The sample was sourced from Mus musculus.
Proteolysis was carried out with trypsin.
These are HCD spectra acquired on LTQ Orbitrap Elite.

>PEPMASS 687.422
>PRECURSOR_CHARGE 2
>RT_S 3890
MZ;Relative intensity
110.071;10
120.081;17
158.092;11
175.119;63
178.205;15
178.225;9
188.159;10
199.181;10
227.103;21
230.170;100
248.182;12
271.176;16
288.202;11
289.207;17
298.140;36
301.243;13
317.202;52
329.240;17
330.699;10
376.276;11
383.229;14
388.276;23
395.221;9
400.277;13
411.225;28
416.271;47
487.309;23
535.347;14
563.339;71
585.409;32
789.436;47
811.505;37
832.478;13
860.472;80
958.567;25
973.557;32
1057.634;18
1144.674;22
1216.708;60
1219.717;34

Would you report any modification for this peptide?
Yes. Modification entry: a TMT 6/10/11-plex tag on the N-terminus.

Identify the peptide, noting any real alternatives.
[TMT6plex]-SVFPEAIIIR
Chance of being right: 0.99
Next best: none close

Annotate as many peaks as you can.
175.119  y1
288.202  y2
585.409  y5
811.505  y7
958.567  y8
1057.634  y9
317.202  b1
416.271  b2
563.339  b3
789.436  b5
860.472  b6
973.557  b7
158.092  y1-NH3
271.176  y2-NH3
289.207  a1
388.276  a2
535.347  a3
832.478  a6
227.103  int(PE)
298.140  int(PEA)
411.225  int(PEAI)
120.081  immonium F
230.170  intact tag

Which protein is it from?
NADH dehydrogenase [ubiquinone] 1 alpha subcomplex subunit 9, mitochondrial (Ndufa9, Q9DC69), residues 193 to 202.

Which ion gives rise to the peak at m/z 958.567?
It is y8 at m/z 958.567: the last 8 residues (FPEAIIIR), charge 1+.

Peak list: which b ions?
b1, b2, b3, b5, b6 and b7.

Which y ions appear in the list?
y1, y2, y5, y7, y8 and y9.